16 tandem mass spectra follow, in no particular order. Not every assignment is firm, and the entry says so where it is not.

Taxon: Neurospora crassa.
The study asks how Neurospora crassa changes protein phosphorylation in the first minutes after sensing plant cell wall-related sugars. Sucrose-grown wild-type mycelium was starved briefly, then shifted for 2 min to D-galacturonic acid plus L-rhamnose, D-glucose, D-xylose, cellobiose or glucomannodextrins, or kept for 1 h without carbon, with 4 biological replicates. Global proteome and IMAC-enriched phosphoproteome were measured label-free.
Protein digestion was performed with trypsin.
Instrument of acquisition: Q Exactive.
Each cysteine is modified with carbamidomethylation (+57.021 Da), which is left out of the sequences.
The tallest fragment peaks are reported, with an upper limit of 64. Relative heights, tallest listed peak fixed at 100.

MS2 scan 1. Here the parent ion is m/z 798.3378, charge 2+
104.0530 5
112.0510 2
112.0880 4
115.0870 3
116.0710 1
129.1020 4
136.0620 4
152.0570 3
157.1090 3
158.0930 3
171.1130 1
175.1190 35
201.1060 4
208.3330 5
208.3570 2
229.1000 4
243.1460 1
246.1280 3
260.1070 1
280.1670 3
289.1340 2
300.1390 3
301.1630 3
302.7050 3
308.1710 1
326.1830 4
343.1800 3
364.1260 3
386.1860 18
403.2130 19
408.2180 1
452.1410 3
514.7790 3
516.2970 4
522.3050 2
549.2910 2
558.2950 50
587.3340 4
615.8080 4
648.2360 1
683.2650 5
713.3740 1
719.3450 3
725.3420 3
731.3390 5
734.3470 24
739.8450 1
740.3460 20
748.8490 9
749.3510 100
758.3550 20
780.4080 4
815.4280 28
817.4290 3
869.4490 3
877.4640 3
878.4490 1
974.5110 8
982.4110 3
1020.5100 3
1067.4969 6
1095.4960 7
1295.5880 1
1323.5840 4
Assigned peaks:
175.1190	y(1) +R
403.2130	y(3) +PM
516.2970	y(4) +I
587.3340	y(5) +A
815.4280	y(7) +PM
408.2180	y(7)^2
514.7790	y(9)^2 +GR
558.2950	y(10)^2 +S
615.8080	y(11)^2 +D
157.1090	y(1)-18
158.0930	y(1)-17
289.1340	y(2)-17
386.1860	y(3)-17
549.2910	y(10)-18^2
982.4110	b(10)-98
1095.4960	b(11)-98
1323.5840	b(13)-98
749.3510	parent-98^2
201.1060	int. PM-28
229.1000	int. PM
300.1390	int. PMA
301.1630	int. SGR
104.0530	imm. M
112.0880	imm. R-17
Match: [Gln->pyro-Glu]-QSS[Phospho]DSGRPMAIPMR, leaning or [Gln->pyro-Glu]-QS[Phospho]SDSGRPMAIPMR, doubtful
The peaks do not settle the modification site.

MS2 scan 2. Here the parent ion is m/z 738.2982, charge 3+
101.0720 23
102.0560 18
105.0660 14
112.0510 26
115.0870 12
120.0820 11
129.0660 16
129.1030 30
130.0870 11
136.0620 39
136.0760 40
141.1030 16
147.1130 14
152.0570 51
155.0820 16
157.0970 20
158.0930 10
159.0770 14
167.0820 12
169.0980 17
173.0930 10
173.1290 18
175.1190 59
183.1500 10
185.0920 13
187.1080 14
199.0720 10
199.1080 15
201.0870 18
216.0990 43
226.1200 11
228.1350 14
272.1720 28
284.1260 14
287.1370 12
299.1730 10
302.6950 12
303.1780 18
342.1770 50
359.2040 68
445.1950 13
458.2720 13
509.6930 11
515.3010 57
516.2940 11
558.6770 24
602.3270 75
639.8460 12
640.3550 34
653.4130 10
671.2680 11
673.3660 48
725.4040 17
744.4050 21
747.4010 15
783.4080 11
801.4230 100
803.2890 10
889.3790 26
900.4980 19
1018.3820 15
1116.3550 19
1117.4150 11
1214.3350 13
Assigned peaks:
175.1190	y(1) +R
359.2040	y(3) +PS
458.2720	y(4) +V
515.3010	y(5) +G
602.3270	y(6) +S
673.3660	y(7) +A
744.4050	y(8) +A
801.4230	y(9) +G
900.4980	y(10) +V
216.0990	b(2) +SQ
287.1370	b(3) +A
1214.3350	b(10)
158.0930	y(1)-17
342.1770	y(3)-17
783.4080	y(9)-18
199.0720	b(2)-17
671.2680	b(7)-98
1116.3550	b(10)-98
129.0660	int. GA
129.1030	int. VG-28
157.0970	int. VG
159.0770	int. AS
167.0820	int. PS-18
173.0930	int. EA-28
185.0920	int. PS
201.0870	int. EA
228.1350	int. VGA
299.1730	int. VGAA
101.0720	imm. Q
102.0560	imm. E
136.0760	imm. Y
Match: SQADS[Phospho]EAS[Phospho]YDVVGAASGVPSR, fairly confident or SQADS[Phospho]EASY[Phospho]DVVGAASGVPSR, doubtful or SQADSEAS[Phospho]Y[Phospho]DVVGAASGVPSR, doubtful
The peaks do not settle the modification site.

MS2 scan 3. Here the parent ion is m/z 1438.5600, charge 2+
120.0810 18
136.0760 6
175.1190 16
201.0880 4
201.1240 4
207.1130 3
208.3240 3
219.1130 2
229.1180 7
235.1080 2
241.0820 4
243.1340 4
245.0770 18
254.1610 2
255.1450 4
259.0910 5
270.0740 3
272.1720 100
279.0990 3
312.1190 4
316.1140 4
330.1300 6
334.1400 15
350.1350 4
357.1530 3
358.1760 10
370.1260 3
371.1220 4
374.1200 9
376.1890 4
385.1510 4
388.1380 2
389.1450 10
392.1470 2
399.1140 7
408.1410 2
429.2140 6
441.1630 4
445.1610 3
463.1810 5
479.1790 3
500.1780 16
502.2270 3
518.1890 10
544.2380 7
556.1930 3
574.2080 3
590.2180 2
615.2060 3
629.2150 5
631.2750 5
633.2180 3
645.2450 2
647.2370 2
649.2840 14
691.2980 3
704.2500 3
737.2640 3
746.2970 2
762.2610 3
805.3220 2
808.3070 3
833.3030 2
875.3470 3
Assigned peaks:
175.1190	y(1) +R
272.1720	y(2) +P
502.2270	y(4) +DD
746.2970	y(6) +ED
875.3470	y(7) +E
235.1080	b(2) +AY
350.1350	b(3) +D
479.1790	b(4) +E
737.2640	b(6) +EE
808.3070	b(7) +A
254.1610	y(2)-18
255.1450	y(2)-17
207.1130	a(2)
312.1190	int. EEA-18
316.1140	int. AED
330.1300	int. EEA
370.1260	int. EEE-18
374.1200	int. DEE
388.1380	int. EEE
408.1410	int. YDE
136.0760	imm. Y
Match: AYDEEEALGLADLAEDS[Phospho]EEEDDDPR, fairly confident

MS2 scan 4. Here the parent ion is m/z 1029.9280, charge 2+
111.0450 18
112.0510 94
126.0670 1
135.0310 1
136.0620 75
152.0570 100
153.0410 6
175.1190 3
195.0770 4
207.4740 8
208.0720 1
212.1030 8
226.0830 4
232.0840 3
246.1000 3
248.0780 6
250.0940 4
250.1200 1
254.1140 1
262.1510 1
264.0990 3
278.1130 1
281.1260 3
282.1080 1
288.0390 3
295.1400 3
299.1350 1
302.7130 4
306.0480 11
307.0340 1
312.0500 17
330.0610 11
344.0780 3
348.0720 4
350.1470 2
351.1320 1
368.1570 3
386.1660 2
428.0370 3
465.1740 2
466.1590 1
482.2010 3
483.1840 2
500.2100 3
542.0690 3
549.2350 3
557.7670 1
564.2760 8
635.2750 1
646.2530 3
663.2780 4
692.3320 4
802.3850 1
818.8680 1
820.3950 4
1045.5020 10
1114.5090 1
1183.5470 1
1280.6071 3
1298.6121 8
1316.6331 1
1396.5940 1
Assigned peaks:
175.1190	y(1) +R
262.1510	y(2) +S
564.2760	y(6)
692.3320	y(7) +Q
820.3950	y(8) +Q
1045.5020	y(10) +PQ
1396.5940	y(13) +PSS[Phospho]
212.1030	b(2) +NP
299.1350	b(3) +S
386.1660	b(4) +S
500.2100	b(5) +N
663.2780	b(6) +Y
802.3850	y(8)-18
557.7670	y(11)-98^2
1298.6121	y(13)-98
195.0770	b(2)-17
281.1260	b(3)-18
282.1080	b(3)-17
368.1570	b(4)-18
482.2010	b(5)-18
483.1840	b(5)-17
646.2530	b(6)-17
635.2750	a(6)
Match: NPSSNYPSS[Phospho]PQQQGGTSSR, fairly confident

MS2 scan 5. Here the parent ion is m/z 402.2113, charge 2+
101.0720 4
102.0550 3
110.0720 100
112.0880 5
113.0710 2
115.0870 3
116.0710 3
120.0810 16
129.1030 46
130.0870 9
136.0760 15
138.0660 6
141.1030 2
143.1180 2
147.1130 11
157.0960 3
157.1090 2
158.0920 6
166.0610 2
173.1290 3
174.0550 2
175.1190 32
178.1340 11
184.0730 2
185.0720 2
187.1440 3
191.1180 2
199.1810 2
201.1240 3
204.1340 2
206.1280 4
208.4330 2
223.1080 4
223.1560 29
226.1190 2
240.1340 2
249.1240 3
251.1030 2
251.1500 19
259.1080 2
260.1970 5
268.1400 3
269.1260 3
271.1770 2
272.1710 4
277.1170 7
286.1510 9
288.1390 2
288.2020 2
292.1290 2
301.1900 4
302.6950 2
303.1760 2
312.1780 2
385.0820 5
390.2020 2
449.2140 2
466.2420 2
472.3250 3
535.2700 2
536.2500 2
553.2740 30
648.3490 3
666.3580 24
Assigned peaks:
175.1190	y(1) +R
303.1760	y(3) +AG
466.2420	y(4) +Y
201.1240	b(2) +TV
157.1090	y(1)-18
158.0920	y(1)-17
286.1510	y(3)-17
449.2140	y(4)-17
173.1290	a(2)
292.1290	int. YAG
110.0720	imm. H
112.0880	imm. R-17
136.0760	imm. Y
Match: TVHYAGR, fairly confident

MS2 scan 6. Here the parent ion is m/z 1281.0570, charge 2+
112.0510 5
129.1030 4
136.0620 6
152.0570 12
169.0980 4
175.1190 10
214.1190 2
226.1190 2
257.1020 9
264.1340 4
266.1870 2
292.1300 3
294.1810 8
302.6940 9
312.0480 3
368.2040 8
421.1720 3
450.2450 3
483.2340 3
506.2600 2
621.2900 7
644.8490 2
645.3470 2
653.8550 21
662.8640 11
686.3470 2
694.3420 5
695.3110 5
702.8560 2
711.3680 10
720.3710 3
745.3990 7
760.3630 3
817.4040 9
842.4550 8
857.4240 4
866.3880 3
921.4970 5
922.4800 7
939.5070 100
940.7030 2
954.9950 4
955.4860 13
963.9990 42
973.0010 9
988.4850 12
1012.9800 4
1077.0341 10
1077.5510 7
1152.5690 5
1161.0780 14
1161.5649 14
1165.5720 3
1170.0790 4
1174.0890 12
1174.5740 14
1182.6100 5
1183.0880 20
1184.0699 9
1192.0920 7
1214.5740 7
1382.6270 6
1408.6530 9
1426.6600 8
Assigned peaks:
175.1190	y(1) +R
450.2450	y(4) +FAG
745.3990	y(7) +PPT
842.4550	y(8) +P
939.5070	y(9) +P
702.8560	y(12)^2 +QRT[Phospho]
760.3630	y(13)^2 +D
866.3880	y(15)^2 +PD
1012.9800	y(18)^2 +PPV
921.4970	y(9)-18
922.4800	y(9)-17
653.8550	y(12)-98^2
694.3420	y(12)-17^2
711.3680	y(13)-98^2
817.4040	y(15)-98^2
963.9990	y(18)-98^2
1077.0341	y(20)-98^2
294.1810	int. PPV
506.2600	int. PPVPD
621.2900	int. PPVPDD
Match: [Acetyl]-TS[Phospho]PEPPVPDDQRT[Phospho]PPPPTFAGR, leaning or [Acetyl]-T[Phospho]SPEPPVPDDQRT[Phospho]PPPPTFAGR, doubtful
The peaks do not settle the modification site.

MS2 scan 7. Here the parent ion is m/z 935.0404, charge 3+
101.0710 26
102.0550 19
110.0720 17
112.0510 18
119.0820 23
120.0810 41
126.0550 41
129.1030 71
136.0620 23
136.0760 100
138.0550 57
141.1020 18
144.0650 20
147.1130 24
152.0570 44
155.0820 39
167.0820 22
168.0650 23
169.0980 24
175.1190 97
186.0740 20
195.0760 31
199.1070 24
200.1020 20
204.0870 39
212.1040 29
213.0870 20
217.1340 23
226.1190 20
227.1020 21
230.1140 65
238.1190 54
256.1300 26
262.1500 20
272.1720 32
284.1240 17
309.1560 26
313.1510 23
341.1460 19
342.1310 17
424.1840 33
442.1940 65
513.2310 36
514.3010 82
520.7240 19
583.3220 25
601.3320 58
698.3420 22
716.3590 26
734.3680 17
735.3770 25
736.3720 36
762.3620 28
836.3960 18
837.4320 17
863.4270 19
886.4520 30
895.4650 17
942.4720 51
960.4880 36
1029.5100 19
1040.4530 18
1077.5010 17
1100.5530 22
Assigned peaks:
175.1190	y(1) +R
514.3010	y(4) +PLE
601.3320	y(5) +S
716.3590	y(6) +D
863.4270	y(7) +F
960.4880	y(8) +P
230.1140	b(2) +TQ
583.3220	y(5)-18
698.3420	y(6)-18
942.4720	y(8)-18
1029.5100	y(9)-98
212.1040	b(2)-18
213.0870	b(2)-17
313.1510	b(3)-18
442.1940	b(4)-18
513.2310	b(5)-18
155.0820	int. PG
238.1190	int. PGT-18
256.1300	int. PGT
101.0710	imm. Q
102.0550	imm. E
120.0810	imm. F
136.0760	imm. Y
Match: TQTEATSDS[Phospho]YPGTADAS[Phospho]PFDSPLER, doubtful or TQT[Phospho]EATSDSYPGTADAS[Phospho]PFDSPLER, doubtful or TQTEATSDSYPGT[Phospho]ADAS[Phospho]PFDSPLER, doubtful or TQTEATS[Phospho]DSYPGTADAS[Phospho]PFDSPLER, doubtful
The peaks do not settle the modification site.

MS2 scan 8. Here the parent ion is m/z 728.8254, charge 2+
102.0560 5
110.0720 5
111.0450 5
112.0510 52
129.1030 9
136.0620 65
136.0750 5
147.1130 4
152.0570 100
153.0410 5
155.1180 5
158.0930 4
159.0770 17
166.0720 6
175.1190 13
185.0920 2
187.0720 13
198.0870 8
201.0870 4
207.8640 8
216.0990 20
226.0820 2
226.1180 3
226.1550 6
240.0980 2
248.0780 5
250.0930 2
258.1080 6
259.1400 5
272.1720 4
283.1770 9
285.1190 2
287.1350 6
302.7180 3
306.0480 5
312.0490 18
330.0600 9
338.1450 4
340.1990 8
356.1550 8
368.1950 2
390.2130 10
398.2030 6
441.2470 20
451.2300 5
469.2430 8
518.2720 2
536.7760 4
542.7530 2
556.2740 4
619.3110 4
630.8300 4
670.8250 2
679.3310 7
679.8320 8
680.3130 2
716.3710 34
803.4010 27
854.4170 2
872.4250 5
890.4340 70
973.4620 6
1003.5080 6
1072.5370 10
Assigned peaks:
175.1190	y(1) +R
390.2130	y(4) +GGT
518.2720	y(5) +Q
619.3110	y(6) +T
716.3710	y(7) +P
803.4010	y(8) +S
890.4340	y(9) +S
1003.5080	y(10) +I
159.0770	b(2) +TG
216.0990	b(3) +G
287.1350	b(4) +A
158.0930	y(1)-17
259.1400	y(2)-17
872.4250	y(9)-18
1072.5370	y(11)-98
536.7760	y(11)-98^2
198.0870	b(3)-18
356.1550	b(5)-98
469.2430	b(6)-98
556.2740	b(7)-98
679.8320	parent-98^2
Match: TGGAS[Phospho]ISSPTQGGTR, confident

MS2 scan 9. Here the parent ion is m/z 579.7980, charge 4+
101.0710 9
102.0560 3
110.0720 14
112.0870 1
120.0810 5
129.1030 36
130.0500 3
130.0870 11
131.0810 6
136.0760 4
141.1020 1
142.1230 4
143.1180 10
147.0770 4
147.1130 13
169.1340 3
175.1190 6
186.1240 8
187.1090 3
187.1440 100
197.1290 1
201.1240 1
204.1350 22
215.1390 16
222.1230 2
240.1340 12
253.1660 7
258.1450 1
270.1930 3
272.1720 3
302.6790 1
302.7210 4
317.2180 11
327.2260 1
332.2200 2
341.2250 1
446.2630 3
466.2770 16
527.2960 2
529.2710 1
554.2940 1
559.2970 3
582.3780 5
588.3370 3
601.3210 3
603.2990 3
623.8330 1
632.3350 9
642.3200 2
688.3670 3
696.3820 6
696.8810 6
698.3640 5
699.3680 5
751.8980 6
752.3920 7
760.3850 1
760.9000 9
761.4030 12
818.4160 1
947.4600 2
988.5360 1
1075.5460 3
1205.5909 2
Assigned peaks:
175.1190	y(1) +R
272.1720	y(2) +P
466.2770	y(4) +PP
1205.5909	y(10)
603.2990	y(10)^2
270.1930	b(2) +IR
582.3780	b(5) +PSK
341.2250	b(6)^2 +V
554.2940	y(10)-98^2
253.1660	b(2)-17
332.2200	b(6)-18^2
112.0870	imm. R-17
Match: IRPSKVDSDLDSIRST[Phospho]PPPR, tentative or IRPSKVDSDLDS[Phospho]IRSTPPPR, doubtful or IRPSKVDSDLDSIRS[Phospho]TPPPR, doubtful or IRPSKVDS[Phospho]DLDSIRSTPPPR, doubtful
The peaks do not settle the modification site.

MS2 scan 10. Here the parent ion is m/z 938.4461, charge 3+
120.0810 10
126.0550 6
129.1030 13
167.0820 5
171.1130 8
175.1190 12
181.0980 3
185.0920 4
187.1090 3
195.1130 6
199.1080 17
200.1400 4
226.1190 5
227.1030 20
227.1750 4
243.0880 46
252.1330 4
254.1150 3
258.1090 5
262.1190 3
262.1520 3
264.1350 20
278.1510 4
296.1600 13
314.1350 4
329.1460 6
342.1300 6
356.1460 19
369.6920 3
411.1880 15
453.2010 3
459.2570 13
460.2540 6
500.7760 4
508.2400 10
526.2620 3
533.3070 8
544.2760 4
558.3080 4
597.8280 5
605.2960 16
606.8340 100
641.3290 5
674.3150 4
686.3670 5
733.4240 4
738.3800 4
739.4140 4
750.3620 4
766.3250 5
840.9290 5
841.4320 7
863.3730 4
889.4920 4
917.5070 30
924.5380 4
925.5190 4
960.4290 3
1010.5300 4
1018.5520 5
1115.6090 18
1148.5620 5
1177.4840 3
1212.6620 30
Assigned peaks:
175.1190	y(1) +R
533.3070	y(5)
733.4240	y(7) +SI
917.5070	y(9) +PS
459.2570	y(9)^2
1018.5520	y(10) +T
1115.6090	y(11) +P
558.3080	y(11)^2
1212.6620	y(12) +P
606.8340	y(12)^2
500.7760	y(10)-18^2
597.8280	y(12)-18^2
258.1090	b(3)-18
329.1460	b(4)-18
544.2760	b(6)-98
641.3290	b(7)-98
738.3800	b(8)-98
369.6920	b(8)-98^2
1148.5620	b(12)-98
167.0820	int. PS-18
171.1130	int. IG
181.0980	int. PT-18
185.0920	int. PS
195.1130	int. PP
199.1080	int. PT
200.1400	int. AK
227.1030	int. PE
278.1510	int. PPT-18
296.1600	int. PPT
314.1350	int. PTD
342.1300	int. DPE
356.1460	int. PEE
411.1880	int. PPTD
453.2010	int. PEEP
508.2400	int. PPPTD
605.2960	int. PPPPTD
Match: SSTAKS[Phospho]PPPPTDPEEPPTPSSIGTSIR, tentative or S[Phospho]STAKSPPPPTDPEEPPTPSSIGTSIR, doubtful or SS[Phospho]TAKSPPPPTDPEEPPTPSSIGTSIR, doubtful or SST[Phospho]AKSPPPPTDPEEPPTPSSIGTSIR, doubtful
The peaks do not settle the modification site.

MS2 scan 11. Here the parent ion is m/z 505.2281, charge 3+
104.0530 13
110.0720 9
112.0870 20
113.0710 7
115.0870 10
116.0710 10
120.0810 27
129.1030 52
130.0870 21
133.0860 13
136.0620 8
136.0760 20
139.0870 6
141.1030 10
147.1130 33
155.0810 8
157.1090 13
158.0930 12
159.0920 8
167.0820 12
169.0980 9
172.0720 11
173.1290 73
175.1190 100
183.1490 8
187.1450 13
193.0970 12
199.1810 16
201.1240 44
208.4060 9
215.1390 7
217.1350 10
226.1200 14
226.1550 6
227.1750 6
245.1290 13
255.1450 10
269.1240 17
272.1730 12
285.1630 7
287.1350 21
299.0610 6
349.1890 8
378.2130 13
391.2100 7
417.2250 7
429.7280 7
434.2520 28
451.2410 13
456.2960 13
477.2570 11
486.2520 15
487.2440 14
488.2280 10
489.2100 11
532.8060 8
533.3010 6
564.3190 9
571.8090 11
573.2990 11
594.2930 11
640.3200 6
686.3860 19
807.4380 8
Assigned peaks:
175.1190	y(1) +R
378.2130	y(6)^2
486.2520	y(8)^2 +SE
157.1090	y(1)-18
158.0930	y(1)-17
287.1350	y(2)-17
594.2930	y(10)-98^2
201.1240	a(2)
112.0870	imm. R-17
120.0810	imm. F
Match: DLS[Phospho]FSEPTRPER, fairly confident

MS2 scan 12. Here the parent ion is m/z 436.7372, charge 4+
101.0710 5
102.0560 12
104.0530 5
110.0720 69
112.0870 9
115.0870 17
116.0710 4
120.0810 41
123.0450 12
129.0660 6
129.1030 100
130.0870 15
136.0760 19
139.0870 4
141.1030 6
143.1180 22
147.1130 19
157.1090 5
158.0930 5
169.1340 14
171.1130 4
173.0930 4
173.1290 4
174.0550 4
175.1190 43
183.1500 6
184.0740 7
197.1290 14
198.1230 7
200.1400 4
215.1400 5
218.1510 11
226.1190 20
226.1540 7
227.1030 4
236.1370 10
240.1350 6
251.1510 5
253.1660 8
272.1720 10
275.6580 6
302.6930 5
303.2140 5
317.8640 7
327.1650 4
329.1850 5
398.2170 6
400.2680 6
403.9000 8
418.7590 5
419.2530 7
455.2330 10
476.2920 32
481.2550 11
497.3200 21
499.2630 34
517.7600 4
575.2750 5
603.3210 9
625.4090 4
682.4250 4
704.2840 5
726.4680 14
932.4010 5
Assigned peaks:
175.1190	y(1) +R
272.1720	y(2) +P
400.2680	y(3) +K
497.3200	y(4) +P
625.4090	y(5) +K
726.4680	y(6) +T
476.2920	y(8)^2 +PQ
317.8640	y(8)^3
157.1090	y(1)-18
158.0930	y(1)-17
418.7590	y(7)-18^2
419.2530	y(7)-17^2
398.2170	b(4)-18
499.2630	b(5)-98
327.1650	int. PQT
101.0710	imm. Q
112.0870	imm. R-17
Match: RTAST[Phospho]PVPQTKPKPR, tentative or RTAS[Phospho]TPVPQTKPKPR, doubtful or RT[Phospho]ASTPVPQTKPKPR, doubtful
The peaks do not settle the modification site.

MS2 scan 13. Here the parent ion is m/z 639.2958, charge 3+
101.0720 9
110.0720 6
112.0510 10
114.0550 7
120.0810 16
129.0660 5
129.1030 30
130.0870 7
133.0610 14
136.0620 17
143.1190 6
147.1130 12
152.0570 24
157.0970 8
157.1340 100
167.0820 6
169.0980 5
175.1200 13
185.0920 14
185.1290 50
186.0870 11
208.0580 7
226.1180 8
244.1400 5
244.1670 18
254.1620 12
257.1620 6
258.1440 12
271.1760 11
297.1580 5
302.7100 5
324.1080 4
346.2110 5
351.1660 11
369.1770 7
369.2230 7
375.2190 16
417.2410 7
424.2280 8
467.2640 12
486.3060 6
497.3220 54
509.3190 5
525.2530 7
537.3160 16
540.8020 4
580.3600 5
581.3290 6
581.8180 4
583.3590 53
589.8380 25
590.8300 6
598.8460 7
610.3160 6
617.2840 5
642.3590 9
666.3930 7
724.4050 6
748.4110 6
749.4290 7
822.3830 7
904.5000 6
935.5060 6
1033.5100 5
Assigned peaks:
147.1130	y(1) +K
244.1670	y(2) +P
497.3220	y(4) +PR
822.3830	y(7) +GST[Phospho]
185.1290	b(2) +AL
129.1030	y(1)-18
130.0870	y(1)-17
580.3600	y(5)-98
724.4050	y(7)-98
157.1340	a(2)
186.0870	int. AGG
258.1440	int. LGS
Match: ALAGGLGSGTAS[Phospho]AGST[Phospho]PRPK, tentative or ALAGGLGSGT[Phospho]ASAGST[Phospho]PRPK, doubtful or ALAGGLGS[Phospho]GTASAGST[Phospho]PRPK, doubtful
The peaks do not settle the modification site.

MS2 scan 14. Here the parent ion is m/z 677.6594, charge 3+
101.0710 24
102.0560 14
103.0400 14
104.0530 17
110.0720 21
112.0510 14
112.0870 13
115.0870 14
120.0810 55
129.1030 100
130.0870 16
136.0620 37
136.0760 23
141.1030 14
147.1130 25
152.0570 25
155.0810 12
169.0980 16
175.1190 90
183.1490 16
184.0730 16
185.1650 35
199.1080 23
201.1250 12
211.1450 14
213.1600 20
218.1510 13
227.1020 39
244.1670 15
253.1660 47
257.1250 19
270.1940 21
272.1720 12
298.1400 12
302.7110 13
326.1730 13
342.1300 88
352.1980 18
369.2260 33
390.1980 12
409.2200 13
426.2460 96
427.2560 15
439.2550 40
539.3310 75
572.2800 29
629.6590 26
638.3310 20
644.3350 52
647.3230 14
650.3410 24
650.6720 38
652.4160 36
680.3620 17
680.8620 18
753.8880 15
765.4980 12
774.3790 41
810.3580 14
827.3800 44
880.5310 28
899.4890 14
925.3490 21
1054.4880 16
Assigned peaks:
175.1190	y(1) +R
272.1720	y(2) +P
369.2260	y(3) +P
426.2460	y(4) +G
539.3310	y(5) +L
652.4160	y(6) +I
765.4980	y(7) +I
880.5310	y(8) +D
925.3490	b(8)
352.1980	y(3)-17
409.2200	y(4)-17
827.3800	b(8)-98
342.1300	int. PED
102.0560	imm. E
112.0870	imm. R-17
Match: NGSRNT[Phospho]TNPEDIILGPPR, tentative or NGS[Phospho]RNTTNPEDIILGPPR, tentative or NGSRNTT[Phospho]NPEDIILGPPR, doubtful
The peaks do not settle the modification site.

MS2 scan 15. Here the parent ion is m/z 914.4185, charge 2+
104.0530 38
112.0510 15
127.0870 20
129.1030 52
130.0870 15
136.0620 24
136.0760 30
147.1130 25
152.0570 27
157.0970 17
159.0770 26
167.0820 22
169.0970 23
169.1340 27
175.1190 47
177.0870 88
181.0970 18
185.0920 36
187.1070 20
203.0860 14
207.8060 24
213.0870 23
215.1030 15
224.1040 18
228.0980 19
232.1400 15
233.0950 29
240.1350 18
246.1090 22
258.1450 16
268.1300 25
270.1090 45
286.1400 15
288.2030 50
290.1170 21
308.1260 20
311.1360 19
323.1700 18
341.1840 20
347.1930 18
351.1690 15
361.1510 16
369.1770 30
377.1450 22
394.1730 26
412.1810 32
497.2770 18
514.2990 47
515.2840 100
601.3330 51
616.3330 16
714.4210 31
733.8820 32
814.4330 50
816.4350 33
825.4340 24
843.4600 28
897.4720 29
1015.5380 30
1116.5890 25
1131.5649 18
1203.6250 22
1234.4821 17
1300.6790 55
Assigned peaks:
175.1190	y(1) +R
288.2030	y(2) +I
514.2990	y(4) +PE
601.3330	y(5) +S
714.4210	y(6) +L
843.4600	y(7) +E
1015.5380	y(9) +TA
1116.5890	y(10) +T
1203.6250	y(11) +S
1300.6790	y(12) +P
246.1090	b(3) +SGT
497.2770	y(4)-17
897.4720	y(8)-17
228.0980	b(3)-18
268.1300	int. PST-18
286.1400	int. PST
Match: SGTTT[Phospho]PSTTAELSPEIR, tentative or SGTT[Phospho]TPSTTAELSPEIR, doubtful
The peaks do not settle the modification site.

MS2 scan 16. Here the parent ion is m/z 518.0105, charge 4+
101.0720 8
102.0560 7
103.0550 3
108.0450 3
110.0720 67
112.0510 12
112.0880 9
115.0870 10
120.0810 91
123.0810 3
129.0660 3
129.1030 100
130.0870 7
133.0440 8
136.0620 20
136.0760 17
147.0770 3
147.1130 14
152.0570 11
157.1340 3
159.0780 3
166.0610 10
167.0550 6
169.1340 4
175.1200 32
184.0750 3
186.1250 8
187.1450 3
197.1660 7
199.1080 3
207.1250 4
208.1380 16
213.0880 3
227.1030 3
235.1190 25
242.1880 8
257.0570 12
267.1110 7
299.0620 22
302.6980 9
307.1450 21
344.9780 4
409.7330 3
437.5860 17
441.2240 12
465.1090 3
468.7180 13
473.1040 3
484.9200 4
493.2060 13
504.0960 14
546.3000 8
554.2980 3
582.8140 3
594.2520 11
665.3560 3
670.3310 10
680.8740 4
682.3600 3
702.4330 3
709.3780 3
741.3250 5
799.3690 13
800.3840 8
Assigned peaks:
175.1200	y(1) +R
441.2240	y(3) +HE
554.2980	y(4) +L
682.3600	y(6) +GA
546.3000	b(10)-98^2
709.3780	b(14)-98^2
147.0770	a(2)
102.0560	imm. E
110.0720	imm. H
112.0880	imm. R-17
Match: SSVPERPRIS[Phospho]PTGALHER, tentative or SS[Phospho]VPERPRISPTGALHER, doubtful or S[Phospho]SVPERPRISPTGALHER, doubtful
The peaks do not settle the modification site.